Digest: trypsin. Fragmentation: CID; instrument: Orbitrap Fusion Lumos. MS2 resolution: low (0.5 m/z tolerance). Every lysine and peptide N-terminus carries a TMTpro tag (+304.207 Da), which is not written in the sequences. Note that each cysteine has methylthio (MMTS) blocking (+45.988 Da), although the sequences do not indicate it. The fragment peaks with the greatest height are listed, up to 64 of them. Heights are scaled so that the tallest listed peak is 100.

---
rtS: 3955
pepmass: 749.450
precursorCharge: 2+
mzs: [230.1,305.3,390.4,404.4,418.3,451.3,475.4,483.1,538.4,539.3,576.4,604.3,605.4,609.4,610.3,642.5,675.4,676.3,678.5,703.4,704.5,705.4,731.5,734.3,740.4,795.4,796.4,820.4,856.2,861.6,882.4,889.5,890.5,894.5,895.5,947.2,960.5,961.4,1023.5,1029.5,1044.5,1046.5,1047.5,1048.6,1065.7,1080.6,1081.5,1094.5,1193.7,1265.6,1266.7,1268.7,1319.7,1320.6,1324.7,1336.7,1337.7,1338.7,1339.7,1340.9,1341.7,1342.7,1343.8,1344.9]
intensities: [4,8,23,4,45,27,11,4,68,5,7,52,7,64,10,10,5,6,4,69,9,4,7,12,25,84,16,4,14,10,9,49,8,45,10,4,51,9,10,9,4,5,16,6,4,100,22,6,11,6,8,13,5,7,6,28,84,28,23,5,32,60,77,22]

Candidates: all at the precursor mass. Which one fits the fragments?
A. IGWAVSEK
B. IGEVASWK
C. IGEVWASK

C, namely IGEVWASK.

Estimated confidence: 99%
Annotation:
m/z 451.3: y1
m/z 538.4: y2
m/z 609.4: y3
m/z 795.4: y4
m/z 894.5: y5
m/z 1023.5: y6
m/z 1080.6: y7
m/z 418.3: b1
m/z 475.4: b2
m/z 604.3: b3
m/z 703.4: b4
m/z 889.5: b5
m/z 960.5: b6
m/z 1047.5: b7
m/z 1029.5: b7-H2O
m/z 390.4: a1
m/z 576.4: a3
m/z 675.4: a4
m/z 740.4: p-H2O²⁺
m/z 539.3: y2 13C
m/z 605.4: b3 13C
m/z 610.3: y3 13C
m/z 704.5: b4 13C
m/z 796.4: y4 13C
m/z 890.5: b5 13C
m/z 895.5: y5 13C
m/z 961.4: b6 13C
m/z 1048.6: b7 13C
m/z 1081.5: y7 13C